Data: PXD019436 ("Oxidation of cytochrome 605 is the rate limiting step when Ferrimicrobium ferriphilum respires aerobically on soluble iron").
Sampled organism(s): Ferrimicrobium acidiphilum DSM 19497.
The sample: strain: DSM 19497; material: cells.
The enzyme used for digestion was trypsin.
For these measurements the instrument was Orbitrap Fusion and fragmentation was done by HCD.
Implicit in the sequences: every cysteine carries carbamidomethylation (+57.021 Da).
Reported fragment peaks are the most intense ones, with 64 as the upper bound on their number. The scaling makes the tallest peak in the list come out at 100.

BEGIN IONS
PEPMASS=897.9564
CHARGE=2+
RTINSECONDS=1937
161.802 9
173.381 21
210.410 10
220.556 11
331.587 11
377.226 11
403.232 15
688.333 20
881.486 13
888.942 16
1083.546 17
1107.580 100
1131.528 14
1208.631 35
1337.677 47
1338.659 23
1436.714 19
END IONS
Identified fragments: 403.232 y3 +EVR | 881.486 y8 | 1107.580 y10 +PE | 1208.631 y11 +T | 1337.677 y12 +E | 1436.714 y13 +V | 688.333 b7 | 888.942 parent-H2O++
Assignment: GAVMVETPEGPQPVEVR
Est. probability: 0.90
Competing matches: none in contention
Modified residues: none; Molecular formula: C77H127N21O26S; Theoretical neutral mass: 1793.8982 Da; Intensity explained: 68%; Bond coverage: 6 of 16; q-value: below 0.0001; Species: Ferrimicrobium acidiphilum; Measured neutral mass: 1793.898 Da; Cleavage: one end was not made by the enzyme; Residues the ladder does not order: G1-M4, P8-E9, G10-V14, E15-R17